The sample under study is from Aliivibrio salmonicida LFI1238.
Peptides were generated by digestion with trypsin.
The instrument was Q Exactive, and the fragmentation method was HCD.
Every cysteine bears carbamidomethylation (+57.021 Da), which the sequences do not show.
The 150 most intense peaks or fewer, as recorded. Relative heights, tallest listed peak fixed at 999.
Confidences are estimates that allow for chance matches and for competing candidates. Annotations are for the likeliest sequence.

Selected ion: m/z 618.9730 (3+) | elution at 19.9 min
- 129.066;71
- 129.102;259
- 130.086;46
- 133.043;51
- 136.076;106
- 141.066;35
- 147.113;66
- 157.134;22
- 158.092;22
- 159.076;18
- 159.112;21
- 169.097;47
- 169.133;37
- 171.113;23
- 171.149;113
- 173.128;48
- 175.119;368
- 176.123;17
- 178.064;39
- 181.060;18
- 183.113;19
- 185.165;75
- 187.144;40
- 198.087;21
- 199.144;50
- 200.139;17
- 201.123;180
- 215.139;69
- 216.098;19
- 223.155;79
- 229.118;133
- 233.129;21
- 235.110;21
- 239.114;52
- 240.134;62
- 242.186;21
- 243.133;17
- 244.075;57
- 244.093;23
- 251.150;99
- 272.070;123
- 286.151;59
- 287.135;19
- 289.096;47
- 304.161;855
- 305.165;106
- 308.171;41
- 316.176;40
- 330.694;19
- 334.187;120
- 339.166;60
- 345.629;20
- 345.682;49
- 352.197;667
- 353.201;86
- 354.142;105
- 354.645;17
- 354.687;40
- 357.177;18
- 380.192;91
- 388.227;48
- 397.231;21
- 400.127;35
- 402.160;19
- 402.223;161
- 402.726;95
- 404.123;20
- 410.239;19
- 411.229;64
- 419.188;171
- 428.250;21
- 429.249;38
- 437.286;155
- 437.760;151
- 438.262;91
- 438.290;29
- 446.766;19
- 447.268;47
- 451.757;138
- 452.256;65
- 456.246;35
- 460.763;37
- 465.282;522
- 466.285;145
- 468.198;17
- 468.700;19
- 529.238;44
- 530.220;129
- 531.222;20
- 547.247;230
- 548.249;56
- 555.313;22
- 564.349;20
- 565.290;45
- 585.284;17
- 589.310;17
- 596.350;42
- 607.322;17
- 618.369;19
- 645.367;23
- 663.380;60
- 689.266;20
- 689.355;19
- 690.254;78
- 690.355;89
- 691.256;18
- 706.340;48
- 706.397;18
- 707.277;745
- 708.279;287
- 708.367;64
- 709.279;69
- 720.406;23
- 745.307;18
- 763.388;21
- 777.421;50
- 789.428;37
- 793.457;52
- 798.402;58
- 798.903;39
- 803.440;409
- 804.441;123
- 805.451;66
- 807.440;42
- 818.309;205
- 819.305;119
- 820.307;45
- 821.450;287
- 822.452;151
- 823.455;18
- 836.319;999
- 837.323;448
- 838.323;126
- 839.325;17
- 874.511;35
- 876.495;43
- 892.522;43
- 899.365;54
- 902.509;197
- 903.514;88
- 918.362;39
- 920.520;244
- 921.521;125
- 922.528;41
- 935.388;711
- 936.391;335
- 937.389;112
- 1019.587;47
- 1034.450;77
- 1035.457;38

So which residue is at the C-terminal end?
That is arginine (R).

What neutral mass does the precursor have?
1853.897 Da, found by subtracting 1.00728 from the m/z and multiplying the difference by 3.

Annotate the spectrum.
175.119 y1, 304.161 y2, 419.188 y3, 547.247 y4, 707.277 y5, 354.142 y5^2, 836.319 y6, 935.388 y7, 468.198 y7^2, 1034.450 y8, 215.139 b2, 352.197 b3, 465.282 b4, 663.380 b6, 720.406 b7, 821.450 b8, 411.229 b8^2, 920.520 b9, 460.763 b9^2, 1019.587 b10, 158.092 y1-NH3, 286.151 y2-H2O, 287.135 y2-NH3, 402.160 y3-NH3, 529.238 y4-H2O, 530.220 y4-NH3, 689.266 y5-H2O, 690.254 y5-NH3, 345.629 y5-NH3^2, 818.309 y6-H2O, 918.362 y7-NH3, 334.187 b3-H2O, 447.268 b4-H2O, 645.367 b6-H2O, 803.440 b8-H2O, 402.223 b8-H2O^2, 902.509 b9-H2O, 451.757 b9-H2O^2, 187.144 a2, 437.286 a4, 793.457 a8, 892.522 a9, 141.066 int TG-H2O, 159.076 int TG, 171.149 int VV-CO, 173.128 int TV-CO, 183.113 int TV-H2O, 199.144 int VV, 201.123 int TV, 216.098 int QD-CO, 223.155 int HL-CO, 229.118 int VE, 239.114 int TH, 244.093 int QD, 251.150 int HL, 289.096 int CQ, 357.177 int PTGT, 404.123 int CQD, 456.246 int PTGTV, 555.313 int PTGTVV, 133.043 Imm-C(cam), 176.123 y1 13C, 305.165 y2 13C, 353.201 b3 13C, 354.645 y5^2 13C, 402.726 b8-H2O^2 13C, 438.290 a4 13C, 452.256 b9-H2O^2 13C, 466.285 b4 13C, 468.700 y7^2 13C, 531.222 y4-NH3 13C, 548.249 y4 13C, 691.256 y5-NH3 13C, 708.279 y5 13C, 709.279 y5 13C2, 804.441 b8-H2O 13C, 805.451 b8-H2O 13C2, 819.305 y6-H2O 13C, 820.307 y6-H2O 13C2, 822.452 b8 13C, 823.455 b8 13C2, 837.323 y6 13C, 838.323 y6 13C2, 839.325 y6 13C3, 903.514 b9-H2O 13C, 921.521 b9 13C, 922.528 b9 13C2, 936.391 y7 13C, 937.389 y7 13C2, 1035.457 y8 13C

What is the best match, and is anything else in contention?
ITHLPTGTVVECQDER (99%)

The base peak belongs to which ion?
Peak at m/z 836.319, assigned y6: the last 6 residues (ECQDER), charge 1+.

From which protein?
Peptide chain release factor 1 (prfA, B6EHH5), residues 248 to 263.

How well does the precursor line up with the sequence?
Since the calculated m/z is 618.9720, the error works out to +1.6 ppm.

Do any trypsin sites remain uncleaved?
None.